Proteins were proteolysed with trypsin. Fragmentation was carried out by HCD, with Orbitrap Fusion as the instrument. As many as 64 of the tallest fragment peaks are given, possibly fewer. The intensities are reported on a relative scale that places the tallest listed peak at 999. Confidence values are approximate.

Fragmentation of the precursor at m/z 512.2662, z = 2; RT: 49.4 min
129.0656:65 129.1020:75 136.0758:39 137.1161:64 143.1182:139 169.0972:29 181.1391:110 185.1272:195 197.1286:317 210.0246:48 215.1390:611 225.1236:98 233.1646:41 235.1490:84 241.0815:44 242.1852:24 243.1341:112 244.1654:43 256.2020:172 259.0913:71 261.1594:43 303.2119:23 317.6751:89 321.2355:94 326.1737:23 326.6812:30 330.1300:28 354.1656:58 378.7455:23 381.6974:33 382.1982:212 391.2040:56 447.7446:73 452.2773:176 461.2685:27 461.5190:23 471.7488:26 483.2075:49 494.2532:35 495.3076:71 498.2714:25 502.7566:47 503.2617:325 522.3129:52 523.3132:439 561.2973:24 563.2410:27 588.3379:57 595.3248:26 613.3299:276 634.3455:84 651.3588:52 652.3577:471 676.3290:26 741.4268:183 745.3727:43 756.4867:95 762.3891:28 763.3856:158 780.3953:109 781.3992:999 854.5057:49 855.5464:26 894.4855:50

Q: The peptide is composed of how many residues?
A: The peptide is 8 residues long.

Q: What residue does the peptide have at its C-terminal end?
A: R, arginine.

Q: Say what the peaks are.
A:
185.1272,y1
215.1390,a2
225.1236,b2-H2O
241.0815,int. EE-H2O
243.1341,b2
259.0913,int. EE
317.6751,y5-H2O²⁺
321.2355,y2
326.6812,y5²⁺
330.1300,int. EEA
354.1656,b3-H2O
382.1982,y6-H2O²⁺
391.2040,y6²⁺
447.7446,y7²⁺
452.2773,y3
483.2075,b4-H2O
503.2617,prec-H2O²⁺
523.3132,y4
634.3455,y5-H2O
652.3577,y5
763.3856,y6-H2O
781.3992,y6
894.4855,y7

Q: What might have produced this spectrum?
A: EIEEAMK[+8.0142]R[+10.0083]
Probability correct: 0.99
Also possible: nothing close